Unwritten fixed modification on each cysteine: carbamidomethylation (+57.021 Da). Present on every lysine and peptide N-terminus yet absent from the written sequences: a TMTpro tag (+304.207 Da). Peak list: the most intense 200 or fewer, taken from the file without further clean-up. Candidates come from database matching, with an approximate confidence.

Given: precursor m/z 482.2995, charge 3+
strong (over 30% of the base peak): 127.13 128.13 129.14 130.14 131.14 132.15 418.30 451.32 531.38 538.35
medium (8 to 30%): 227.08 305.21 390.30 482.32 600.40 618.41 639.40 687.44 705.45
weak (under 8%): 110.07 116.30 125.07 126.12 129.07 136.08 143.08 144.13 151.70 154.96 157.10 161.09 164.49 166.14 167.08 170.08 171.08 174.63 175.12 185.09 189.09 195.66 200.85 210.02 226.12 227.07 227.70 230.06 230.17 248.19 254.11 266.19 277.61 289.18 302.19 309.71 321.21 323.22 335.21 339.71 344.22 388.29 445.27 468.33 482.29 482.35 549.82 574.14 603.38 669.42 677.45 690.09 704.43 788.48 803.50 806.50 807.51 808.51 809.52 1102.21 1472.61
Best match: ILSSTTSK
How sure: 99%
Competing matches: none in contention
Mods: only the fixed ones | Formula: C51[13C]14H115N11[15N]4O20 | Precursor mass error: -1.9 ppm | Backbone bonds with an ion: 7 of 7 | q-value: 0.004 | Precursor neutral mass: 1443.877 Da | Order taken from the database: none
Matched peaks: reporter = 126.12, reporter = 127.13, reporter = 128.13, reporter = 129.14, reporter = 130.14, reporter = 131.14, reporter = 132.15, internal ST-CO = 161.09, internal ST-H2O = 171.08, internal ST = 189.09, cleaved tag = 305.21, a1 = 390.30, b1 = 418.30, y1 = 451.32, b2 = 531.38, y2 = 538.35, b3-H2O = 600.40, b3 = 618.41, y3 = 639.40, a4 = 677.45, b4-H2O = 687.44, b4 = 705.45, b5-H2O = 788.48, b5 = 806.50

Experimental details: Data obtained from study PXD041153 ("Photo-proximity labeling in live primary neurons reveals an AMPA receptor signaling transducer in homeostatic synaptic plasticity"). organism=Rattus norvegicus. Sample details: material: primary neurons. The proteins had been digested by trypsin. Instrument | Orbitrap Exploris 480. Peaks come from MaxQuant's processed lists, in which most multiply charged fragments are given as 1+.